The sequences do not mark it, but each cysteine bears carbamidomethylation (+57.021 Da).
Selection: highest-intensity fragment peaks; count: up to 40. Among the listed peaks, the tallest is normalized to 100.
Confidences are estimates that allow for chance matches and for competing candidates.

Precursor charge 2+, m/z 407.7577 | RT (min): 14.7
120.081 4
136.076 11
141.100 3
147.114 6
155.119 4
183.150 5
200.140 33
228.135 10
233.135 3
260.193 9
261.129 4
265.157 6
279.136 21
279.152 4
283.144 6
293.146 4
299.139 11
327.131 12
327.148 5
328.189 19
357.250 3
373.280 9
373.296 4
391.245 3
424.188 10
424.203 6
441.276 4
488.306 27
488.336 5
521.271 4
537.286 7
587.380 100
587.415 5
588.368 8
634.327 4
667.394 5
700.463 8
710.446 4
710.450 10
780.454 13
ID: NIVDLLK
Chance of being right: 0.90
Modifications: none; Formula: C37H67N9O11; Mass error: +5.9 ppm; Bonds covered: 6 of 6; Precursor neutral mass: 813.501 Da; Order taken from the database: none
Interpreted peaks:
147.114 → y1
200.140 → a2
228.135 → b2
260.193 → y2
328.189 → internal IVD
373.280 → y3
488.306 → y4
587.380 → y5
700.463 → y6

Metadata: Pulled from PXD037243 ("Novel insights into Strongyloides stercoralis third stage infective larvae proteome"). Organism(s): Strongyloides stercoralis. Experimental condition: material: infective third-stage larvae (iL3); time: 3 days agar plate culture; extract: RapiGest SF in TEAB lysate, tryptic digest. Proteins were digested with trypsin. The experiment used TripleTOF 5600 as its mass spectrometer.